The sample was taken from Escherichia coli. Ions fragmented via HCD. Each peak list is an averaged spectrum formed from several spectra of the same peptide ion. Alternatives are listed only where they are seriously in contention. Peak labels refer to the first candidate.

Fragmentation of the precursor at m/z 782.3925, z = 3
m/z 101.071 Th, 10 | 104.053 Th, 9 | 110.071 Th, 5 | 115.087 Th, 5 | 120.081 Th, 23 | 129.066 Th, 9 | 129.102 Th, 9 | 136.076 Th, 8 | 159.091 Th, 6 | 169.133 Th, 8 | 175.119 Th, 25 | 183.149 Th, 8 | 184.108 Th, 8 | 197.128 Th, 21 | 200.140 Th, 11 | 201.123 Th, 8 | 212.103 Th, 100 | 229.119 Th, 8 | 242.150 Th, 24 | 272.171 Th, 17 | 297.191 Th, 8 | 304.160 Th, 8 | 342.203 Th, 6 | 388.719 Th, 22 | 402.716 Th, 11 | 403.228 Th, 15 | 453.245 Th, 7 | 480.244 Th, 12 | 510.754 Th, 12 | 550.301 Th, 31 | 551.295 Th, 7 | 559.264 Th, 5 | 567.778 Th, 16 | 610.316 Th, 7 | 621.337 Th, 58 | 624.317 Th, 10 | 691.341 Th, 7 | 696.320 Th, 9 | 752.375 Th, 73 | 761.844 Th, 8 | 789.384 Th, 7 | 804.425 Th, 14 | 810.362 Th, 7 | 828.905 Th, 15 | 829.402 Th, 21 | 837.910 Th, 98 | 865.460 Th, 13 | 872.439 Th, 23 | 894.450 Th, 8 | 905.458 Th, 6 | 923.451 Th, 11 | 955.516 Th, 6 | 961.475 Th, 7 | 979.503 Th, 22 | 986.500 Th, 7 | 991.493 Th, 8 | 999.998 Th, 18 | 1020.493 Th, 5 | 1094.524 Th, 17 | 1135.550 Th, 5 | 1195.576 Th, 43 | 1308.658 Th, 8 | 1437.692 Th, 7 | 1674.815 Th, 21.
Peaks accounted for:
175.12  y1 +R
304.16  y2 +E
403.23  y3 +V
550.30  y4 +F
621.34  y5 +A
752.38  y6 +M
865.46  y7 +L
979.50  y8 +N
1094.52  y9 +D
1195.58  y10 +T
1308.66  y11 +L
1437.69  y12 +E
129.07  b2 +GA
242.15  b3 +L
453.25  b5 +PN
101.07  a2
104.05  imm M
120.08  imm F
551.30  y4 M+1
Likeliest peptide: GALPNIPGM[+57.0215]ELTDNLMAFVER
Assignment confidence: highly likely, 95%
Modifications: carbamidomethylation on M9
Chemical formula: C102H165N27O32S2
Matched intensity: 39%
Bond coverage: 15 of 20
Order taken from the database: G1-A2, P4-N5, I6-M9